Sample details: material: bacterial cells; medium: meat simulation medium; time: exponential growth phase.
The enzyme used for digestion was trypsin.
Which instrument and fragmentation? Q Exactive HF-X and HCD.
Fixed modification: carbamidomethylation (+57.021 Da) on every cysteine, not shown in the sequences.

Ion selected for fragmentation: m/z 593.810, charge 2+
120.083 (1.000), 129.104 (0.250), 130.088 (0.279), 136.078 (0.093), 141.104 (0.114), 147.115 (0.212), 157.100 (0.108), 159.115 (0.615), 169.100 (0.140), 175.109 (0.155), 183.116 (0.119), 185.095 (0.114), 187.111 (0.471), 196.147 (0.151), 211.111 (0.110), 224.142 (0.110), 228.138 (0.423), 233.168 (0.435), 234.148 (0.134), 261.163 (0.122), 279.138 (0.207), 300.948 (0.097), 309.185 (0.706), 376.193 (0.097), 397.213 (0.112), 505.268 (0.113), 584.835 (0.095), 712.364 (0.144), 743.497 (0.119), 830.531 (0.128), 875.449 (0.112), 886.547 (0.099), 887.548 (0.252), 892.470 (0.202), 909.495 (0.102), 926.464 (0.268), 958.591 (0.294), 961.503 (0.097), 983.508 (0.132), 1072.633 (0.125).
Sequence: FLDVSEVYSK
ID confidence: 0.99
Formula: C55H83N11O18
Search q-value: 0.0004
Observed mass: 1185.605 Da
Stretches of unproven order: F1-L2, S5-V7
Labelled peaks: 120.083 [immonium F], 129.104 [y1-H2O], 130.088 [y1-NH3], 136.078 [immonium Y], 147.115 [y1], 233.168 [a2], 234.148 [y2], 261.163 [b2], 376.193 [b3], 397.213 [y3], 712.364 [y6], 926.464 [y8]